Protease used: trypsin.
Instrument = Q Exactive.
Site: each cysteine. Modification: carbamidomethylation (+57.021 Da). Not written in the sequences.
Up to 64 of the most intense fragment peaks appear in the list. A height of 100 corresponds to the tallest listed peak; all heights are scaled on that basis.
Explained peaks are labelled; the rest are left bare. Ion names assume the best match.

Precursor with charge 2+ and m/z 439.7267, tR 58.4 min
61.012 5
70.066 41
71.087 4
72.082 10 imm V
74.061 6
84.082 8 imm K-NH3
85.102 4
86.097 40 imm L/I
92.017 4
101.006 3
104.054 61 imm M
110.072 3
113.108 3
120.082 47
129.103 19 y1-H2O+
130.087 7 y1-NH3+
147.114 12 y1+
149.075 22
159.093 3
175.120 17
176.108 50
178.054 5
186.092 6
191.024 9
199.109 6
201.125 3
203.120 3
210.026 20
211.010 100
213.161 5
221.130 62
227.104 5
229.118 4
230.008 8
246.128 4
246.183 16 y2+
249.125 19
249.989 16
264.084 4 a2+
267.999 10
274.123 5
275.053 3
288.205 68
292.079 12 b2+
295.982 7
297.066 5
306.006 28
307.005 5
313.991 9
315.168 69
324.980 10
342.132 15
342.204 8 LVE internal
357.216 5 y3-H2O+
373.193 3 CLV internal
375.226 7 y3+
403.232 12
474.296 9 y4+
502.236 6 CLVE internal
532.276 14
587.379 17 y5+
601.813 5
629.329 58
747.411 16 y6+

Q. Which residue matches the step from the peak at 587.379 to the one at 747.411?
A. Observed 160.032, residue mass 160.031, matched to cysteine (C) with carbamidomethylation.

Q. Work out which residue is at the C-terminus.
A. It is lysine (K).

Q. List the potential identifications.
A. MCLVEVK (almost certain)

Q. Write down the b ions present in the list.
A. b2.

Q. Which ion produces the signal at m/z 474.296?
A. Identity of m/z 474.296: y4+ - the last 4 residues (VEVK), charge 1+.